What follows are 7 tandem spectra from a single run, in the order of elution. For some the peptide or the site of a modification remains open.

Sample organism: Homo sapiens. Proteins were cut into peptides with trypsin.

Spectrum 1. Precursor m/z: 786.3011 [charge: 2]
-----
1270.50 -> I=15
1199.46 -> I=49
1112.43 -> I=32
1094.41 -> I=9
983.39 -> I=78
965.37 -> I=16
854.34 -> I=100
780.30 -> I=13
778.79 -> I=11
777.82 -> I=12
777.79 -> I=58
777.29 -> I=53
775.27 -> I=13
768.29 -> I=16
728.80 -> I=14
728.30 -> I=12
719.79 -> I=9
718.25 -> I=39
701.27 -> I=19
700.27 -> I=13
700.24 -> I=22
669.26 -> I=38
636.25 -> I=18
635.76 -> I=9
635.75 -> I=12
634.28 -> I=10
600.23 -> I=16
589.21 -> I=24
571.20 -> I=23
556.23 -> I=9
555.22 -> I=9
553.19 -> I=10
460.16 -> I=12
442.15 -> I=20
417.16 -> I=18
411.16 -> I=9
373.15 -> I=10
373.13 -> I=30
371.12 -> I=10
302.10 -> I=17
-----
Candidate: GDEASEEGQNGSS[+79.9663]PK
Estimated probability: 95%
Other possibilities: none
Mods: phosphorylation on S13
Theoretical neutral mass: 1570.5784 Da
Backbone bonds with an ion: 10 of 14
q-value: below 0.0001
Fragment matches: y8 854.34 | y9 983.39 | prec-NH3^2+ 777.79 | prec-H2O^2+ 777.29 | y11 1199.46 | b7 718.25 | y6 669.26 | y10 1112.43 | b4 373.13 | b6 589.21 | b6-H2O 571.20 | b7-H2O 700.24 | b5-H2O 442.15 | int(EASE) 417.16 | y12^2+ isotope 636.25 | b3 302.10 | y11^2+ 600.23 | y9-H2O 965.37 | y12 1270.50 | y13^2+ 700.27 | y7-NH3 780.30 | b8 775.27 | y12^2+ 635.75 | b5 460.16 | y10-H2O 1094.41 | y3 411.16 | y5 555.22

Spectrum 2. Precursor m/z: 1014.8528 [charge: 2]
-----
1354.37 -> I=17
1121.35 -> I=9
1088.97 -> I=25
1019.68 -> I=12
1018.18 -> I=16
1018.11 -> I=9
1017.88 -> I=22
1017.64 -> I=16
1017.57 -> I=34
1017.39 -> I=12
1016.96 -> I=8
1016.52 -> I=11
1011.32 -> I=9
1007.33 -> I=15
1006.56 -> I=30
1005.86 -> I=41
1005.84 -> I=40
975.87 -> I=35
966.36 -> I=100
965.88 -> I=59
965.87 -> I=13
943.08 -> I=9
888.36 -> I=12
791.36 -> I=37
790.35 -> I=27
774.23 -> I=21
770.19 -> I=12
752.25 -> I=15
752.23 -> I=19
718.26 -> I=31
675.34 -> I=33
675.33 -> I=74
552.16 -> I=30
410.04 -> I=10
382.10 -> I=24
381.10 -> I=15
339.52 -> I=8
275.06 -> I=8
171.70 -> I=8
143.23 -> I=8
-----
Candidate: HY[+79.9663]NGEAY[+79.9663]EDDEHHPR
Estimated probability: 90%
Other possibilities: none
Mods: phosphorylation on Y2 and phosphorylation on Y7
Theoretical neutral mass: 2027.6837 Da
Backbone bonds with an ion: 5 of 14
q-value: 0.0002
Fragment matches: y5 675.33 | prec-H2O^2+ 1005.84 | b4 552.16 | y6 790.35 | b6 752.23 | b10 1354.37 | b2 381.10 | prec-H3PO4^2+ 965.87 | y7-NH3 888.36 | y8-NH3 1017.39

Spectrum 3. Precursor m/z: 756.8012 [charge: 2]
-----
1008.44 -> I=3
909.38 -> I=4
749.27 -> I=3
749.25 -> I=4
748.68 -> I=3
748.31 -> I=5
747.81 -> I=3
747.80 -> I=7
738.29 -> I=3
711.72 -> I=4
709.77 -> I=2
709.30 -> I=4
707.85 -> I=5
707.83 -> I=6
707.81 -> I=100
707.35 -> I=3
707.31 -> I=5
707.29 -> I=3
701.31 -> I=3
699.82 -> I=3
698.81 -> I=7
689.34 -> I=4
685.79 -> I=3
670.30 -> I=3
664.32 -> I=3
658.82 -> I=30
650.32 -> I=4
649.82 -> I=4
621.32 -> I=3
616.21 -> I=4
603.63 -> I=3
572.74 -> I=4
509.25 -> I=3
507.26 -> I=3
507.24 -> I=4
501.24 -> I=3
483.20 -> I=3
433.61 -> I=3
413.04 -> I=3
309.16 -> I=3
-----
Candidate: KAES[+79.9663]TES[+79.9663]IGSSEK
Estimated probability: 40%
Other possibilities: KAES[+79.9663]T[+79.9663]ESIGSSEK (confidence 30%); KAEST[+79.9663]ES[+79.9663]IGSSEK (confidence 10%)
The fragments leave the site open.
Fragment matches for the leading candidate: prec-H3PO4^2+ 707.81 | prec-H2O^2+ 747.80 | y7-H3PO4 689.34 | y5 507.24 | b9-H3PO4^2+ 483.20

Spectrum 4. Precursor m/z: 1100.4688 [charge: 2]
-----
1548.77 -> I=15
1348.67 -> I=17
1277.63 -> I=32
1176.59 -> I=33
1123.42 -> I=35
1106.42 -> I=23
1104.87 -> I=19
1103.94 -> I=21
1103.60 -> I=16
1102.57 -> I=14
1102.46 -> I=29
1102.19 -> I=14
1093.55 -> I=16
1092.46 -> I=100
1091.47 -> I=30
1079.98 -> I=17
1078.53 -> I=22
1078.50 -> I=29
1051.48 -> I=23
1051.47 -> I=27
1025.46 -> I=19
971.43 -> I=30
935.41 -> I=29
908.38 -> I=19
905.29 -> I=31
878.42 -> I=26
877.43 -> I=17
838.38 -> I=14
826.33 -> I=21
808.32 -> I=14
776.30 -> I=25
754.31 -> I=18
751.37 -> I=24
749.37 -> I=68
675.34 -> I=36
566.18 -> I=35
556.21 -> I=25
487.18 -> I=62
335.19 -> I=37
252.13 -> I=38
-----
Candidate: NNEES[+79.9663]PTATVAEQGEDITSK
Estimated probability: 90%
Other possibilities: none
Mods: phosphorylation on S5
Theoretical neutral mass: 2198.9216 Da
Backbone bonds with an ion: 8 of 19
Fragment matches: y7 749.37 | b4 487.18 | y3 335.19 | b10 1123.42 | y11 1176.59 | y12 1277.63 | b8-H2O 905.29 | prec-H2O^2+ 1091.47 | b10-NH3 1106.42 | prec-H3PO4^2+ 1051.48 | b10-H3PO4 1025.46 | b7-H3PO4 754.31 | y8 877.43 | y13 1348.67

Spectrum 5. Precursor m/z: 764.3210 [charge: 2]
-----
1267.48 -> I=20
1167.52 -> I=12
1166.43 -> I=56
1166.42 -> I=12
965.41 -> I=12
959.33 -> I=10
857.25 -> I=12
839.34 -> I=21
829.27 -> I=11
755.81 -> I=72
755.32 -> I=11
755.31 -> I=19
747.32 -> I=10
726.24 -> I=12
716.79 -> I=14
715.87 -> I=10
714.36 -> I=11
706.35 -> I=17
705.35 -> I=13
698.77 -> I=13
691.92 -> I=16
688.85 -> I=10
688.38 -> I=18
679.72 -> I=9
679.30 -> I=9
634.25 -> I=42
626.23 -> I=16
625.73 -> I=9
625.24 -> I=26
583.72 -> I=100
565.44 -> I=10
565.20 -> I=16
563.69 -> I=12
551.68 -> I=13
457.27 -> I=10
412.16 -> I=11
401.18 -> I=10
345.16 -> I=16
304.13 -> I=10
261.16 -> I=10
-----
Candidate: LFTPEEY[+79.9663]EEYK
Estimated probability: 30%
Other possibilities: LFTPEEYEEY[+79.9663]K (confidence 30%)
The fragments leave the site open.
Fragment matches for the leading candidate: y8^2+ 583.72 | prec-NH3^2+ 755.81 | y8 1166.43 | y9^2+ 634.25 | y9-H2O^2+ 625.24 | y9 1267.48 | prec-H2O^2+ 755.31 | y10-H2O^2+ 698.77 | b2 261.16 | y9-NH3^2+ 625.73

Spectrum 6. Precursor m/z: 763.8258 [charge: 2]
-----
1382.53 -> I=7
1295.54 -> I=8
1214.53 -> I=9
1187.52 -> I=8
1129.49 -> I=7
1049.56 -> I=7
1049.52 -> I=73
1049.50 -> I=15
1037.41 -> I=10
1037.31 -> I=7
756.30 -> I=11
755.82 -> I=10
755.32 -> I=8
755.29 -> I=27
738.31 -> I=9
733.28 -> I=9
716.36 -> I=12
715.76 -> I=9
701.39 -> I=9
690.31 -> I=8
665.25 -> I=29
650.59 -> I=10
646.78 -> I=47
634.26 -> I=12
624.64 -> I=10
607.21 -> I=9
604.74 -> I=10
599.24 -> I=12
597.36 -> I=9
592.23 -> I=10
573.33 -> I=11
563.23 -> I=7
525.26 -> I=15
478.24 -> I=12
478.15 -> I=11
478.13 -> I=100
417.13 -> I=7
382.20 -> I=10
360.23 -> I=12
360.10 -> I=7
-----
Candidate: SFY[+79.9663]PY[+79.9663]IHVVNK
Estimated probability: 55%
Other possibilities: none
Fragment matches: b3 478.13 | y8 1049.52 | y9^2+ 646.78 | y8^2+ 525.26 | prec-NH3^2+ isotope 755.82 | prec-NH3^2+ 755.32

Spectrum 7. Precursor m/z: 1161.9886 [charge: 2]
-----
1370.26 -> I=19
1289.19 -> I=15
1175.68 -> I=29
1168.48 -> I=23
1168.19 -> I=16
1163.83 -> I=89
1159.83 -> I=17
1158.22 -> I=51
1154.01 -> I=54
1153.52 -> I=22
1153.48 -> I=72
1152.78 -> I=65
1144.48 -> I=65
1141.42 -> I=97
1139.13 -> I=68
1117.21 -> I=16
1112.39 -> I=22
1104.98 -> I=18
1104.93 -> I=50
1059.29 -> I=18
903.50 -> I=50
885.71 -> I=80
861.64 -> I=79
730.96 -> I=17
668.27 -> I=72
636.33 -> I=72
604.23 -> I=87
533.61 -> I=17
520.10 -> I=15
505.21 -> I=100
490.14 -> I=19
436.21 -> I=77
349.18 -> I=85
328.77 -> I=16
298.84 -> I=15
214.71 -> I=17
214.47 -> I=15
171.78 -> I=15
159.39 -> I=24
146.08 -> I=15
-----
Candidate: YSEWTSPAEDSS[+79.9663]PGISLSSSR
Estimated probability: 35%
Other possibilities: YSEWTSPAEDS[+79.9663]SPGISLSSSR (confidence 15%); YSEWTS[+79.9663]PAEDSSPGISLSSSR (confidence 5%)
The fragments leave the site open.
Fragment matches for the leading candidate: y3 349.18 | y4 436.21 | y6 636.33 | prec-NH3^2+ 1153.48 | y9 903.50